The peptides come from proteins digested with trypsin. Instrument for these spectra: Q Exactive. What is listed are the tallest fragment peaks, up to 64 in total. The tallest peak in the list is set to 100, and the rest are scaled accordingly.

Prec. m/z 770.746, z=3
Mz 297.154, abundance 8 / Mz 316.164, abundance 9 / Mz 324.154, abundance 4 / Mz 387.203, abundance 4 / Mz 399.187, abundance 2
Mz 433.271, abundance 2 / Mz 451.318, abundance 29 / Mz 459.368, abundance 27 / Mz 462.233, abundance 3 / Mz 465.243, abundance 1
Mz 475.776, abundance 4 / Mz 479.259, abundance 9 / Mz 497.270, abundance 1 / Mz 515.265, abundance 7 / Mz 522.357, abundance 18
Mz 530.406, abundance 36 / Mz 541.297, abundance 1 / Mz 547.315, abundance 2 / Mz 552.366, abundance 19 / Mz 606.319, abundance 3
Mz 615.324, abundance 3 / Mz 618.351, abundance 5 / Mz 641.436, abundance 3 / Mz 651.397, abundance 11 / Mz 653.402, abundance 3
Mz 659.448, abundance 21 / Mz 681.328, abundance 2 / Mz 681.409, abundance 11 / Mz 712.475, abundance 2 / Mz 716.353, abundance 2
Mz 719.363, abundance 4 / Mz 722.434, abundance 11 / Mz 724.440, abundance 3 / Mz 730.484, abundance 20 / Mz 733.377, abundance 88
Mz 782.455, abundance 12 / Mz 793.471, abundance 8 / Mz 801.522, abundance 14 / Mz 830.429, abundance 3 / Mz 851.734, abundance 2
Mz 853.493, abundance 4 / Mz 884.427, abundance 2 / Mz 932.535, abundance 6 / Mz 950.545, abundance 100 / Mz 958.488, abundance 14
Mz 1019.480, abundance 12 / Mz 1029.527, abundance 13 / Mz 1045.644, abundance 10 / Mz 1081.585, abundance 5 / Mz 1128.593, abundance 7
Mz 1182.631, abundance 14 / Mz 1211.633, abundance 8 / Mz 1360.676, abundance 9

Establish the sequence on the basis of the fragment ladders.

With m/z 770.746 and charge 3+, the precursor has a neutral mass of 2309.216 Da.

Series: y; read from: C-terminus; start: water plus a proton (19.018):
y1 451.318: +432.300 = K(+304.21)
y2 552.366: +101.048 = T
y3 681.409: +129.043 = E
y4 782.455: +101.046 = T
y5 853.493: +71.038 = A
y6 950.545: +97.052 = P
y7 1081.585: +131.040 = M
y8 1182.631: +101.046 = T
How far from the last y ion to MH+? 1127.59 = an unresolved gap

Reading the b ions from the N-terminus, with a proton (1.007) as the start:
b1 433.271: +432.264 = Q with the terminal +304.21
b2 547.315: +114.044 = N
b3 618.351: +71.036 = A
b4 733.377: +115.026 = D
b5 830.429: +97.052 = P
b6 958.488: +128.059 = Q
b7 1029.527: +71.039 = A
b8 1128.593: +99.066 = V
b10 1360.676: +232.083 = a gap, perhaps M + T

The peptide comes out as [TMTpro]-QNADPQAVTMPATETK[TMTpro], calculated mass 2309.218 Da.

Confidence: confident, 99%
Peak annotations: 950.545 (y6) | 733.377 (b4) | 451.318 (y1) | 552.366 (y2) | 958.488 (b6) | 1182.631 (y8) | 1029.527 (b7) | 782.455 (y4) | 681.409 (y3) | 1360.676 (b10) | 1211.633 (b9-H2O) | 297.154 (int PQA) | 1128.593 (b8) | 932.535 (y6-H2O) | 618.351 (b3) | 1081.585 (y7) | 853.493 (y5) | 475.776 (y6++) | 830.429 (b5) | 547.315 (b2) | 433.271 (b1) | 716.353 (b4-NH3) | 399.187 (int PATE) | 541.297 (y7++) | 497.270 (int PQAVT)